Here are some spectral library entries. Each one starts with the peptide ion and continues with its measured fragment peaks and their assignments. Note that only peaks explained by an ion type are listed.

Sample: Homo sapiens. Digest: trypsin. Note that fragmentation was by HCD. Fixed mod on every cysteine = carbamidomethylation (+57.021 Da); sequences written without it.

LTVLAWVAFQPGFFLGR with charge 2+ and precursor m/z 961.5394
	159.092/54 <immonium W>
	175.120/38 <y1>
	185.128/36 <internal LA>
	197.128/155 <b2-18>
	201.125/32 <internal TV>
	213.160/47 <internal VL>
	215.139/35 <b2>
	258.123/72 <internal AW>
	296.197/378 <b3-18>
	314.207/210 <b3>
	345.225/56 <y3>
	371.206/48 <internal LAW>
	385.243/167 <internal TVLA>
	428.231/31 <internal AWVA>
	470.277/44 <internal VLAW>
	480.320/57 <b5-18>
	492.294/65 <y4>
	498.327/39 <b5>
	666.397/186 <b6-18>
	684.405/108 <b6>
	783.467/38 <b7>
	793.435/866 <y7>
	904.479/54 <y8-17>
	921.503/280 <y8>
	1068.564/474 <y9>
	1139.601/999 <y10>
	1238.671/428 <y11>
	1424.751/433 <y12>
	1495.798/249 <y13>
Conf.: near certain

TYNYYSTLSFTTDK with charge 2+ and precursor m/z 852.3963
	120.081/57 <immonium F>
	129.102/58 <y1-18>
	130.086/26 <y1-17>
	136.076/317 <immonium Y>
	147.113/81 <y1>
	237.123/999 <a2>
	250.119/282 <internal YN-28>
	262.140/54 <y2>
	265.118/381 <b2>
	278.114/230 <internal YN>
	361.151/50 <b3-18>
	363.187/106 <y3>
	379.161/340 <b3>
	441.177/112 <internal YNY>
	464.235/215 <y4>
	514.231/51 <a4>
	542.223/126 <b4>
	611.302/148 <y5>
	698.335/354 <y6>
	811.419/145 <y7>
	912.467/218 <y8>
	981.493/79 <y9-18>
	999.499/708 <y9>
	1162.563/642 <y10>
	1325.629/254 <y11>
	1422.642/49 <y12-17>
	1439.672/222 <y12>
Conf.: near certain